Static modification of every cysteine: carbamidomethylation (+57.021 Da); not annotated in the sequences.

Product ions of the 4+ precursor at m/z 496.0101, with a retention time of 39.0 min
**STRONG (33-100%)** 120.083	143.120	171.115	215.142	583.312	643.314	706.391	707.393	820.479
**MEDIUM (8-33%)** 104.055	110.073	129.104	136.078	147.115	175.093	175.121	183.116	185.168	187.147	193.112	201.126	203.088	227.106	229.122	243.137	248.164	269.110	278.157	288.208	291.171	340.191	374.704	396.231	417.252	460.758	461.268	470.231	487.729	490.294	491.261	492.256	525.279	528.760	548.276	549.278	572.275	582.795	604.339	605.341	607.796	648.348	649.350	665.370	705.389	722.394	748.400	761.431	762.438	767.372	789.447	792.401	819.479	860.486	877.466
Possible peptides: {"DKPEILAASHDEVDNVTK": "near certain"}
Mods: none
Elemental formula: C84H137N23O32
Precursor error: +15.8 ppm
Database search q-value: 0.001
Measured neutral mass: 1980.011 Da
Fragment ions: y12++ at 643.314 | b5 at 583.312 | y1-H2O at 129.104 | imm(H) at 110.073 | y1 at 147.115 | y2 at 248.164 | b4 at 470.231 | y11++ at 607.796 | y10++ at 572.275 | y9++ at 528.760 | b2-NH3 at 227.106 | b6-NH3++ at 340.191

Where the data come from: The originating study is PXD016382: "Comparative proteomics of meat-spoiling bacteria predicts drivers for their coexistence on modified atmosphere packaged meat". Experimental condition: material: bacterial cells; medium: meat simulation medium; time: exponential growth phase. The proteins underwent trypsin digestion. MS2 spectra: HCD, acquired on Q Exactive HF-X.